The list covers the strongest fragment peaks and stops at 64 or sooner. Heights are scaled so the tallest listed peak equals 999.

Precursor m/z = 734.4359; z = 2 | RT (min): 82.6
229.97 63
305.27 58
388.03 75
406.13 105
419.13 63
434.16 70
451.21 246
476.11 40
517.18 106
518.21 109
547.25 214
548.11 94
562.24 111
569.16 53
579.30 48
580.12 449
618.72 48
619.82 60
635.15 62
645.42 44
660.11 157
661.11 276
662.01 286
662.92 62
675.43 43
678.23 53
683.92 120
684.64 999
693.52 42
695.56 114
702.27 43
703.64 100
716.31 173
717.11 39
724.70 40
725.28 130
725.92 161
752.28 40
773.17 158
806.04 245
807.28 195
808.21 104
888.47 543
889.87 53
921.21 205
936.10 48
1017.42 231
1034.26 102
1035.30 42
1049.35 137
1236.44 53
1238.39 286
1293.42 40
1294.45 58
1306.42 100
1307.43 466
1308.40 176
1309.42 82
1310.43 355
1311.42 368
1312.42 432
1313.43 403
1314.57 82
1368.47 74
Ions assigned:
- b1, 419.13
- y1-NH3, 434.16
- y1, 451.21
- b2, 476.11
- b3, 547.25
- b3 isotope, 548.11
- y2-H2O, 562.24
- y2, 580.12
- b4, 660.11
- y3-NH3, 678.23
- p-H2O++, 725.28
- b5, 773.17
- b6, 888.47
- y5, 921.21
- b7, 1017.42
- y7, 1049.35
Proposed sequence: [TMTpro]-NGALLDEK[TMTpro] (confident, 99%)
Calculated monoisotopic mass: 1466.8590 Da; Share of listed intensity explained: 29%; Bonds covered: 7 of 7

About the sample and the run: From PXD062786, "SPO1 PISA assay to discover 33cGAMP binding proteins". In terms of species, the sample is from Bacillus phage SPO1. Digestion enzyme: trypsin. Fragmentation: CID; instrument: Orbitrap Eclipse. Fragments were measured at unit resolution, so match them within 0.5 m/z.